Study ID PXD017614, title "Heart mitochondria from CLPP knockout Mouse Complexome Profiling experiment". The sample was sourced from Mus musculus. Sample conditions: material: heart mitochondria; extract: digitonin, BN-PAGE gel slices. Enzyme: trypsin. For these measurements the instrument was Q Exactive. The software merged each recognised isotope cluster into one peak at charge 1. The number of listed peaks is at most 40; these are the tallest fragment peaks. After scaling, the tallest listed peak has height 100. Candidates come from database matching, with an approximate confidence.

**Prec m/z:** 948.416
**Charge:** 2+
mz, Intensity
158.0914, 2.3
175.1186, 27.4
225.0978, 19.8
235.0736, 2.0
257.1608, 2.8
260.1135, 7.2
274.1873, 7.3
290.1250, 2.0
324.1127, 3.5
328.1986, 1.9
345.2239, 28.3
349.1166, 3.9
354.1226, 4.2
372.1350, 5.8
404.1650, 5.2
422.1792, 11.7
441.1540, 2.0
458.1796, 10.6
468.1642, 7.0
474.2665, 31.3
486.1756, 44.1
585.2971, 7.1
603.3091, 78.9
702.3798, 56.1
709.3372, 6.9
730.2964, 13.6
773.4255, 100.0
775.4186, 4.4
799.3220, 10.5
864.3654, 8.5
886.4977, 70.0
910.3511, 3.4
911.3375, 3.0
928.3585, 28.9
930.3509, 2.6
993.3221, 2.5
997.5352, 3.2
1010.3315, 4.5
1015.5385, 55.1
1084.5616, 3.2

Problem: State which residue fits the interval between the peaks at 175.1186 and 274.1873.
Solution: The difference is 99.0687, which corresponds to valine (V), residue mass 99.0684.

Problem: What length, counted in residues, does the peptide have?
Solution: 16 amino acid residues.

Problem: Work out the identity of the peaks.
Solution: {"158.0914": "y1-NH3", "175.1186": "y1", "225.0978": "b2", "235.0736": "int(SM[Oxidation])", "257.1608": "y2-NH3", "274.1873": "y2", "328.1986": "y3-NH3", "345.2239": "y3", "349.1166": "int(SM[Oxidation]N)", "354.1226": "b3-H2O", "372.1350": "b3", "422.1792": "b4-CH4SO", "458.1796": "a4", "468.1642": "b4-H2O", "474.2665": "y4", "486.1756": "b4", "585.2971": "y5-H2O", "603.3091": "y5", "702.3798": "y6", "730.2964": "b6", "886.4977": "y8", "997.5352": "y9-H2O", "1010.3315": "b8", "1015.5385": "y9"}

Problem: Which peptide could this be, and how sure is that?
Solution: HSM[Oxidation]NPFC[Trioxidation]EIAVEEAVR
Conf.: strong